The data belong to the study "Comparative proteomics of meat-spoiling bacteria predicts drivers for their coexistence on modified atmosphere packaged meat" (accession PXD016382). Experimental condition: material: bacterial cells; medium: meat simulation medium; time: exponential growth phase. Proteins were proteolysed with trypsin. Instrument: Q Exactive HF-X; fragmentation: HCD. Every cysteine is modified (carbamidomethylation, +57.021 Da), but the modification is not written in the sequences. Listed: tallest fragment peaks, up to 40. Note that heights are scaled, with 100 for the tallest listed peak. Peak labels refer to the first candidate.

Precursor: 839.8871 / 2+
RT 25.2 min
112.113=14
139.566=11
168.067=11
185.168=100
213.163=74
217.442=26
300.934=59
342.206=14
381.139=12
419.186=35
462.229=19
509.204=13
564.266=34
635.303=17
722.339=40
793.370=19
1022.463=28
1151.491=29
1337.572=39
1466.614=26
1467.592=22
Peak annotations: y5 564.266 | y6 635.303 | y7 722.339 | y8 793.370 | y10 1022.463 | y11 1151.491 | y13 1337.572 | y14 1466.614 | b2 213.163 | b3 342.206 | a2 185.168
Rank 1: IVEGEENDASASDNTK
Certainty: good
Competing matches: none in contention
Mods: none
Molecular formula: C66H107N19O32
Calculated mass: 1677.7330 Da
Bond coverage: 8 of 15
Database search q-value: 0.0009
From protein: Chromosomal replication initiator protein DnaA (dnaA, A0A1D2KLJ2)
Position in protein: 79-94
Protein's organism: Brochothrix thermosphacta
Observed mass: 1677.760 Da
Peptide ends: one end was not made by the enzyme
Order taken from the database: I1-V2, G4-E5, N7-D8, S12-K16